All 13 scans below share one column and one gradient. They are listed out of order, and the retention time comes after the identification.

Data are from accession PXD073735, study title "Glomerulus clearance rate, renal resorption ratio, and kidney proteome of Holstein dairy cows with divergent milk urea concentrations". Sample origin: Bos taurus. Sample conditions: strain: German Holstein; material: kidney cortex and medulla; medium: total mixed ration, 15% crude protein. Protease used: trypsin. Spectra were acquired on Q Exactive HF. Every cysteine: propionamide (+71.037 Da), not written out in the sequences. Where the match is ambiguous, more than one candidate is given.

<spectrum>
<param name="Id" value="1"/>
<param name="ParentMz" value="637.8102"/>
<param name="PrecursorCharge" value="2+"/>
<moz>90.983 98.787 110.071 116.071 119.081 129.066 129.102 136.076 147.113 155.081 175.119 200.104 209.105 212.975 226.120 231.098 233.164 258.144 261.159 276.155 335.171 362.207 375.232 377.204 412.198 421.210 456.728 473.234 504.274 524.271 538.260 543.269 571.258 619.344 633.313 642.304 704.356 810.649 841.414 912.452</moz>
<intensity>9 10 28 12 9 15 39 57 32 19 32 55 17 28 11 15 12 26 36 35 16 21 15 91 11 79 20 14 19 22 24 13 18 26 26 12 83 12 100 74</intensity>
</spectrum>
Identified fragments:
y7 841.414
y6 704.356
y7^2+ 421.210
y8 912.452
imm. Y 136.076
b3 200.104
y1 175.119
imm. H 110.071
y5 633.313
y9^2+ 538.260
y8^2+ 456.728
y4 504.274
b6 571.258
internal AH 209.105
y3 375.232
b2 129.066
a6 543.269
b7 642.304
y7-H2O^2+ 412.198
Putative peptide: GAAYAHAEESIR [0.99]
Recorded at 20.3 min

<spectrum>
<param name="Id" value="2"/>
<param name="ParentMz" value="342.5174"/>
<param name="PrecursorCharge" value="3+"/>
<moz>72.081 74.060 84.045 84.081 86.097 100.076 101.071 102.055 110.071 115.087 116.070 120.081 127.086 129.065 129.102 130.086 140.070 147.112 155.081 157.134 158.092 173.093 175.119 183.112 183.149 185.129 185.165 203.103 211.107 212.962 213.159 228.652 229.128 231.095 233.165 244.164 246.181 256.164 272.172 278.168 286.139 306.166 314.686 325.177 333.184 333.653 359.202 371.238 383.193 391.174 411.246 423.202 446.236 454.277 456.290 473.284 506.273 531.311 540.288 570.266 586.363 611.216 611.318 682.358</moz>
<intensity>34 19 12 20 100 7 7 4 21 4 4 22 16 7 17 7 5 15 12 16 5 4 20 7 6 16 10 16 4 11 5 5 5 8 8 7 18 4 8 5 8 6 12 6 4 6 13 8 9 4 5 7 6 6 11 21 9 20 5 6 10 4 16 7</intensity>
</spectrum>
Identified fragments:
imm. L/I 86.097
imm. V 72.081
imm. H 110.071
y1 175.119
a1 74.060
a2 203.103
y5 611.318
imm. E-H2O 84.045
b2 231.095
y6 682.358
y5^2+ 306.166
y3 411.246
y1-NH3 158.092
y4 540.288
internal LAA 256.164
imm. E 102.055
Putative peptide: TELAAEVHR [0.99]
Recorded at 21.2 min

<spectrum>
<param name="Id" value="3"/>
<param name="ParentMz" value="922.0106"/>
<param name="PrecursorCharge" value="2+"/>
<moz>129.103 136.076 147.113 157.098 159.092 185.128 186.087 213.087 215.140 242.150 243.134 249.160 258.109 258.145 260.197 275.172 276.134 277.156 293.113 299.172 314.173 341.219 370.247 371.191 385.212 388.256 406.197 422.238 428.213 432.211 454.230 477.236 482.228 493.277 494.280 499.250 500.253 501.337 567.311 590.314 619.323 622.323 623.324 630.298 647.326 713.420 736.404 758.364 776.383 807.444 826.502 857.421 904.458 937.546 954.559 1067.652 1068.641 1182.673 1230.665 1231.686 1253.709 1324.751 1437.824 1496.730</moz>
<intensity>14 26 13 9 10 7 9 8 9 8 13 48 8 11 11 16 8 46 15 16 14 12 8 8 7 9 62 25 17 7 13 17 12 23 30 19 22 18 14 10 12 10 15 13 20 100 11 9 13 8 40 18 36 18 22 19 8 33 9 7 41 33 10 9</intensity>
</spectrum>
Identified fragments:
y6 713.420
b3 406.197
a2 249.160
b2 277.156
y11 1253.709
y7 826.502
y10 1182.673
y12 1324.751
imm. Y 136.076
y8 954.559
y9 1067.652
y4 501.337
internal ADLQ 428.213
internal YELA 477.236
internal YE 293.113
y1-H2O 129.103
internal ELA 314.173
internal PDLQL 567.311
y1 147.113
internal EL 243.134
internal QLPD 454.230
b7 776.383
y2 260.197
y13 1437.824
b5 590.314
b7-H2O 758.364
internal EL-CO 215.140
y3 388.256
internal LQ 242.150
internal AAD 258.109
internal LAAD 371.191
internal PD 213.087
y3-H2O 370.247
internal LA 185.128
Putative peptide: LYELAADLQLPDLQLK [0.99]
Recorded at 81.3 min

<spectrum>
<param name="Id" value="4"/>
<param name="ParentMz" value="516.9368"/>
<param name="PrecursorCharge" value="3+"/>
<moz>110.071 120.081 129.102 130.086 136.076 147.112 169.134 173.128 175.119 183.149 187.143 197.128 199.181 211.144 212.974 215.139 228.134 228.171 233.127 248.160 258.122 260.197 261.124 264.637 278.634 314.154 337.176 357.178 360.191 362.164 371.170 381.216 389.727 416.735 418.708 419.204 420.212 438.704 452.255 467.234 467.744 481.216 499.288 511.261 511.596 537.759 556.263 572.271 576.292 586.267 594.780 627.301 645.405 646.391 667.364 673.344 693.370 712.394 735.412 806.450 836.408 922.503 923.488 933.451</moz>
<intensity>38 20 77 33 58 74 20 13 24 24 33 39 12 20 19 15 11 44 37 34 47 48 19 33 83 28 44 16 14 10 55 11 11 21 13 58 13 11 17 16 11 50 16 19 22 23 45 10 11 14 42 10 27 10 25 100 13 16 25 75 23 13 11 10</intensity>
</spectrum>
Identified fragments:
b4^2+ 278.634
y1-H2O 129.102
y1 147.112
imm. Y 136.076
b3 419.204
b6^2+ 371.170
b8^2+ 481.216
b4 556.263
b10^2+ 594.780
internal IT-H2O 197.128
imm. H 110.071
y2 248.160
y1-NH3 130.086
internal IT-CO 187.143
b5^2+ 314.154
b9^2+ 537.759
precursor-NH3^3+ iso1 511.596
imm. F 120.081
precursor-NH3^3+ 511.261
internal IT 215.139
b10-NH3^2+ 586.267
y8 922.503
internal LN 228.134
b5 627.301
b6-H2O^2+ 362.164
Putative peptide: RFDHANYGLNITK [0.99]
Recorded at 34.6 min

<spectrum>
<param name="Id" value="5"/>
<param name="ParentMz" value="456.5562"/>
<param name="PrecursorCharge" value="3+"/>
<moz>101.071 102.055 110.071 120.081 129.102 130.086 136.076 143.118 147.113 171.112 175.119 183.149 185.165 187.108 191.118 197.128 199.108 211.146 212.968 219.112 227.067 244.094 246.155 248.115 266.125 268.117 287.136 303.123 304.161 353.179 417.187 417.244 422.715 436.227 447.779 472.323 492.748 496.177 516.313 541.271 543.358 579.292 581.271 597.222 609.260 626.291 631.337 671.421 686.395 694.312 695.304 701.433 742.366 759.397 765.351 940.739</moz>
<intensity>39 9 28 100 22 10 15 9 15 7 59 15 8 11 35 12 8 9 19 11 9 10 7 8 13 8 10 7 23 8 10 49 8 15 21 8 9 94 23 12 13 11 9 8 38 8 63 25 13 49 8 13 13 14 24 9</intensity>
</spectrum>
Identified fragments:
b4 496.177
y5 631.337
y1 175.119
y3 417.244
imm. Q 101.071
b5 609.260
imm. H 110.071
y2 304.161
y4 516.313
y6 759.397
b2 266.125
y6-NH3 742.366
y2-NH3 287.136
imm. E 102.055
b2-H2O 248.115
Putative peptide: HQDDLQDVIER [0.99]
Recorded at 41.2 min

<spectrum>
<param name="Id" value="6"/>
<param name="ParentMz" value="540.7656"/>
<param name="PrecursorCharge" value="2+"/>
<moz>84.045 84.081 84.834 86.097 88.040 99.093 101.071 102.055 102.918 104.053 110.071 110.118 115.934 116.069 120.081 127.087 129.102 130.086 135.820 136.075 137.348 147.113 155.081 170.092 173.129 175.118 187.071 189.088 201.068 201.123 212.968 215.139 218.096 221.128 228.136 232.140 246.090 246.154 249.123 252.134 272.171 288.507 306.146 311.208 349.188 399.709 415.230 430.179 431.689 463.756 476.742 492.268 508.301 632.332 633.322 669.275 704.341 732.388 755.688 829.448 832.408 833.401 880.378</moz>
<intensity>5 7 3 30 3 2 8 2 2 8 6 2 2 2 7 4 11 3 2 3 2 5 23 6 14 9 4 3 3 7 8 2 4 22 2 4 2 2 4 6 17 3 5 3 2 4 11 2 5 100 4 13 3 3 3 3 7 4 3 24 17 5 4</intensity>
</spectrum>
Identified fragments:
a2 221.128
y8 832.408
y1 175.118
imm. M 104.053
imm. Q 101.071
imm. F 120.081
y6 704.341
imm. Q-NH3 84.045
b3 306.146
b2 249.123
y5 633.322
Putative peptide: TFGAAQAQMR [0.99]
Recorded at 25.9 min

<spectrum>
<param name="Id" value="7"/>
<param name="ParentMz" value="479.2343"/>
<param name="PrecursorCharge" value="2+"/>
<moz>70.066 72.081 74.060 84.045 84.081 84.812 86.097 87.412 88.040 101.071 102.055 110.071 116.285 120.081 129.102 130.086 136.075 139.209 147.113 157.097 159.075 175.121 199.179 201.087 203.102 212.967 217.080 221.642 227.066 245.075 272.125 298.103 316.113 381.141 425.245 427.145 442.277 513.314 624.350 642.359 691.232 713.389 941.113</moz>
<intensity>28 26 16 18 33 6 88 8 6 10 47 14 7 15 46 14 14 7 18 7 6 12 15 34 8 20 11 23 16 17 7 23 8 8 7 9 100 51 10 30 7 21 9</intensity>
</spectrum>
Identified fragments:
y4 442.277
imm. L/I 86.097
y5 513.314
a1 102.055
internal AE 201.087
y6 642.359
imm. P 70.066
y4^2+ 221.642
b3-H2O 298.103
y7 713.389
imm. E-H2O 84.045
b2 245.075
b2-H2O 227.066
y1 175.121
a2 217.080
y6-H2O 624.350
b4-H2O 427.145
b3 316.113
internal AEA 272.125
y4-NH3 425.245
imm. D 88.040
Putative peptide: EDAEAPGLR [0.99]
Recorded at 24.7 min

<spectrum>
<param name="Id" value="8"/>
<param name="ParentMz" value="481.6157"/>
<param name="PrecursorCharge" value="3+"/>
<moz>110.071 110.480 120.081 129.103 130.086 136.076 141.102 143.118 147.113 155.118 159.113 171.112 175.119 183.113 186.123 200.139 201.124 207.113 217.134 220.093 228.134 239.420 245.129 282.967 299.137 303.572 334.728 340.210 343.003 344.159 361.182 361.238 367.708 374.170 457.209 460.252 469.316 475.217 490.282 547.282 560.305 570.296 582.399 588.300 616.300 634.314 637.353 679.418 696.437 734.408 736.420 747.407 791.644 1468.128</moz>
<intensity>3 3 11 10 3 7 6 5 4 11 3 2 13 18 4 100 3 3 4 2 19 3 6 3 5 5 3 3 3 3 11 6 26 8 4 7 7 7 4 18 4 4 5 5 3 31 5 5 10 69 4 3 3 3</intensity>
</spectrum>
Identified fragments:
y6 634.314
y5 547.282
y1 175.119
y3 361.182
b7 696.437
y4 460.252
b5 469.316
b7-NH3 679.418
b6 582.399
b2 186.123
y7 747.407
y6-H2O 616.300
y3-NH3 344.159
b7-NH3^2+ 340.210
Putative peptide: GKGIIINISSVADR [0.99]
Recorded at 49.3 min

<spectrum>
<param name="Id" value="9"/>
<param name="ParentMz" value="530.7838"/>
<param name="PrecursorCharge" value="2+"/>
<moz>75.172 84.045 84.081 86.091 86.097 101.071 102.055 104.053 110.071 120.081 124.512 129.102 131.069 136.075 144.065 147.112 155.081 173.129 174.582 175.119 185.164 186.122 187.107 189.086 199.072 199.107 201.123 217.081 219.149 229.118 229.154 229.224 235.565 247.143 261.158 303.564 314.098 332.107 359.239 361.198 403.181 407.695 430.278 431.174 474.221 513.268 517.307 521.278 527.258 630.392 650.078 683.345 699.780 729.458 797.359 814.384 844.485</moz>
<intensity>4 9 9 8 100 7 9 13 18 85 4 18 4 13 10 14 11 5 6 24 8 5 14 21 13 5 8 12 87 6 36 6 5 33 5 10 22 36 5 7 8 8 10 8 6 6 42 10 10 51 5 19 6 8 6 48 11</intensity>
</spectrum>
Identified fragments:
imm. L/I 86.097
y6 630.392
y5 517.307
b3 332.107
y1 175.119
b3-H2O 314.098
a2 189.086
b2-H2O 199.072
b2 217.081
y8 844.485
y4 430.278
b4 431.174
a4 403.181
y7 729.458
y3 359.239
Putative peptide: DTDVLSAALR [0.99]
Recorded at 58.2 min

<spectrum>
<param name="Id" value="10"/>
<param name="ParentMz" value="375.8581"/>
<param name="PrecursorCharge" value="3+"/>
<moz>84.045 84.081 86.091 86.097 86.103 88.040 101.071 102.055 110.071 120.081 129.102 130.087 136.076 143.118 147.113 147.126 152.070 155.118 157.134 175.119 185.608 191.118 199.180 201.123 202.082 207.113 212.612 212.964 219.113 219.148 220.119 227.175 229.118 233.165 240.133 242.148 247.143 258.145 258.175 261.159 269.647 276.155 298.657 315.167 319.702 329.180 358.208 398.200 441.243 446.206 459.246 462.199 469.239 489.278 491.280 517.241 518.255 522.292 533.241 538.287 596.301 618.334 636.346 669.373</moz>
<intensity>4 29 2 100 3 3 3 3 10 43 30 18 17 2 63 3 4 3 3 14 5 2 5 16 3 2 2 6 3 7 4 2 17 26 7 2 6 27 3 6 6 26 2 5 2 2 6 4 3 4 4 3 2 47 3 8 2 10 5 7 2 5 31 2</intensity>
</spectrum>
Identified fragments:
y1 147.113
imm. F 120.081
y1-H2O 129.102
imm. K-NH3 84.081
b2 258.145
y2 276.155
y1-NH3 130.087
y4 522.292
b2-H2O 240.133
b3 315.167
b5 533.241
imm. E-H2O 84.045
imm. E 102.055
b4 462.199
b5-CH4SO 469.239
Putative peptide: KEGM[Oxidation]AAFVEK [0.99]
Recorded at 28.6 min

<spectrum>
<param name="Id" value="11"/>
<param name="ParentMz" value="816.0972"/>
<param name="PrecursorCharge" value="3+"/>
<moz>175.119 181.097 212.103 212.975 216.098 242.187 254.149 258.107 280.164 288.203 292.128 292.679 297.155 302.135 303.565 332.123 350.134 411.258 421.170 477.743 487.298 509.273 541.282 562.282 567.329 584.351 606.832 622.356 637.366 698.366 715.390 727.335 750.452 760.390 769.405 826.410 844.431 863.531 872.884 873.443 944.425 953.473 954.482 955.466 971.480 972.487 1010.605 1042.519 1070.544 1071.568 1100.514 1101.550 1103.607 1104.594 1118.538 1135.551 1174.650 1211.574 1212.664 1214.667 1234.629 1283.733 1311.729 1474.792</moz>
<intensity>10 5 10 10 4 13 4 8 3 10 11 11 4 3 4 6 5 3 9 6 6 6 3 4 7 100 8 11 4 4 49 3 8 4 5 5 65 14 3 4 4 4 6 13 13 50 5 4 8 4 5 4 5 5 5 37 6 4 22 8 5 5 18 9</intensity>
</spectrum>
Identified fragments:
y5 584.351
y7 844.431
y8 972.487
y6 715.390
y9 1135.551
b11 1212.664
b12 1311.729
b8 863.531
y8-NH3 955.466
b17-H2O^2+ 971.480
b2 242.187
internal PNPSLI 622.356
internal YQ 292.128
y5^2+ 292.679
internal PN 212.103
y2 288.203
y1 175.119
internal YQE 421.170
b13 1474.792
b7 750.452
internal QE 258.107
b11^2+ 606.832
y5-NH3 567.329
y8-H2O^2+ 477.743
internal PNPSL 509.273
y4 487.298
internal FSD-H2O 332.123
y8-H2O 954.482
y9-NH3 1118.538
y10 1234.629
b9 1010.605
a12 1283.733
internal FSD 350.134
y6-NH3 698.366
b6 637.366
internal PAQ 297.155
internal SDV 302.135
internal PSLI 411.258
Putative peptide: LKPNPSLIFSDVYQEMPAQLR [0.99]
Recorded at 78.0 min

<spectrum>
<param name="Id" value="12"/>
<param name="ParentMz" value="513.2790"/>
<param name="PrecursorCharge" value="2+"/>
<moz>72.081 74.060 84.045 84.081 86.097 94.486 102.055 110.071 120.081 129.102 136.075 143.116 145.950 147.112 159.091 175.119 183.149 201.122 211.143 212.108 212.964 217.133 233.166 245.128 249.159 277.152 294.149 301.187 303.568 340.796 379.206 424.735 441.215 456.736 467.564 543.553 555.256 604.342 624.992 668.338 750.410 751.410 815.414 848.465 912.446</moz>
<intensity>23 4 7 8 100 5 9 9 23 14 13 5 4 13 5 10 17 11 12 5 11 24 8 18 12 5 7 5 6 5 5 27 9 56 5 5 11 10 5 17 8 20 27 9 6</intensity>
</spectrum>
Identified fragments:
imm. L/I 86.097
y7^2+ 456.736
y6 815.414
y7-CH4SO^2+ 424.735
internal PF-CO 217.133
imm. F 120.081
y6-CH4SO 751.410
internal PF 245.128
y5 668.338
a2 183.149
y1-H2O 129.102
y1 147.112
b2 211.143
y4 555.256
y5-CH4SO 604.342
y3 441.215
y7-CH4SO 848.465
imm. K-NH3 84.081
y2 294.149
Putative peptide: LPFINFM[Oxidation]K [0.99]
Recorded at 63.5 min

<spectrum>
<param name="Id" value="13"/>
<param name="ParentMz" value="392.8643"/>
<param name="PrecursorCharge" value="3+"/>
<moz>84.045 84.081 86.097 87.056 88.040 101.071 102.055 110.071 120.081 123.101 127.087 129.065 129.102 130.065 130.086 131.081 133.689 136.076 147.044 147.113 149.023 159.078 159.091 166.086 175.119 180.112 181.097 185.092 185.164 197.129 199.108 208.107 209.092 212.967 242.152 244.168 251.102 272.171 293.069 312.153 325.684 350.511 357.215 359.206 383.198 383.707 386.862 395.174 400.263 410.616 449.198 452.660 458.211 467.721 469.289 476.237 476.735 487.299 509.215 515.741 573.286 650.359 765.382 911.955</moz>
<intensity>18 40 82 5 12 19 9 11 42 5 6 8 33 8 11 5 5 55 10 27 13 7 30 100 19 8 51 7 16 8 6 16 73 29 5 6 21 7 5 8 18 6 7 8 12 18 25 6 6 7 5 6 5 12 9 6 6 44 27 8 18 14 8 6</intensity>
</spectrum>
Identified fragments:
b2-NH3 209.092
imm. Y 136.076
y4 487.299
imm. K-NH3 84.081
y1-H2O 129.102
imm. W 159.091
y1 147.113
b4-H2O 509.215
precursor-H2O^3+ 386.862
a1 101.071
y5^2+ 325.684
imm. Q-NH3 84.045
b2-H2O 208.107
y5 650.359
imm. D 88.040
y6^2+ 383.198
y7-NH3^2+ 467.721
y1-NH3 130.086
y4-H2O 469.289
y6 765.382
b8^2+ 515.741
y7^2+ iso1 476.735
y7^2+ 476.237
y3 400.263
y2 244.168
b3-NH3 395.174
b7-H2O^2+ 458.211
Putative peptide: QPWDYSRPK [0.99]
Recorded at 28.9 min